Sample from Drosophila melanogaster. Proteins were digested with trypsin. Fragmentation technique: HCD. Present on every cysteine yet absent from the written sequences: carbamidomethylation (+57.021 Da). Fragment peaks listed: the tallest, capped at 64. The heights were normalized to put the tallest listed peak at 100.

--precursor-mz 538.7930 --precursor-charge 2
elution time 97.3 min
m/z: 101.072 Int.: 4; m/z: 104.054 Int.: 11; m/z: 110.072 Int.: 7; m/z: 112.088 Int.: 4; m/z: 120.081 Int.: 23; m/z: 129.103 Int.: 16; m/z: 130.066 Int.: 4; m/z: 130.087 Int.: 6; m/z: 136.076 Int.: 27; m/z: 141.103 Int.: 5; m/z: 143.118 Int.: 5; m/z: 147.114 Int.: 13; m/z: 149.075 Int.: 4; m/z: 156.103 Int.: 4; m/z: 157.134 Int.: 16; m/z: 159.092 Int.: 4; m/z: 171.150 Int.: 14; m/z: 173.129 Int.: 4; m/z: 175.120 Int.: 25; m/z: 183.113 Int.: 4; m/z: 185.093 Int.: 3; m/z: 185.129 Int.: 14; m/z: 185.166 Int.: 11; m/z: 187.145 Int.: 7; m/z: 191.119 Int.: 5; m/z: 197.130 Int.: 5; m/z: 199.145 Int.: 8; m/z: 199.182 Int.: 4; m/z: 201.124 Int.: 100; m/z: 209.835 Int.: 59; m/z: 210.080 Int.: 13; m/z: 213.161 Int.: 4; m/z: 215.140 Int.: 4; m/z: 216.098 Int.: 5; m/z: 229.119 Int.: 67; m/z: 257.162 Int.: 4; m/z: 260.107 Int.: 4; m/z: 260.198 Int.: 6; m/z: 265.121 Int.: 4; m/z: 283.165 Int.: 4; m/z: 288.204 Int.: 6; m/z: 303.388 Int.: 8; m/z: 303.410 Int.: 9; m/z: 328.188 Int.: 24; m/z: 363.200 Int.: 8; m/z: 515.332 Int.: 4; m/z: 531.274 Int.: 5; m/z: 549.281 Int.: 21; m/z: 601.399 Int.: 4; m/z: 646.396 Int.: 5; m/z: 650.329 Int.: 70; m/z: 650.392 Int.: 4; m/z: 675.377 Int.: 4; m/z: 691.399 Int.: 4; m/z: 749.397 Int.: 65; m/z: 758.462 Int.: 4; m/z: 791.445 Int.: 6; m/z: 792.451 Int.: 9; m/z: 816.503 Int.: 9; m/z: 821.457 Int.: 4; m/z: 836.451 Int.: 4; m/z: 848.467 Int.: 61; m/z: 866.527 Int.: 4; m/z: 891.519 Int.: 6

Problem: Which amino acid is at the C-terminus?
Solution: R (arginine).

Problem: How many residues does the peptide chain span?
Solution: Peptide length = 9 residues.

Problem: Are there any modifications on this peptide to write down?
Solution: Modifications to report: none.

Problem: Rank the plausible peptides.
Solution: DIVVTWSTR
Match confidence: firm

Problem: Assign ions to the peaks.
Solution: 175.120 [y(1)] | 363.200 [y(3)] | 549.281 [y(4)] | 650.329 [y(5)] | 749.397 [y(6)] | 848.467 [y(7)] | 229.119 [b(2)] | 328.188 [b(3)] | 531.274 [y(4)-H2O] | 201.124 [a(2)] | 171.150 [VV-CO internal] | 185.166 [IV-CO internal] | 199.145 [VV internal] | 213.161 [IV internal] | 112.088 [imm. R-NH3] | 159.092 [imm. W]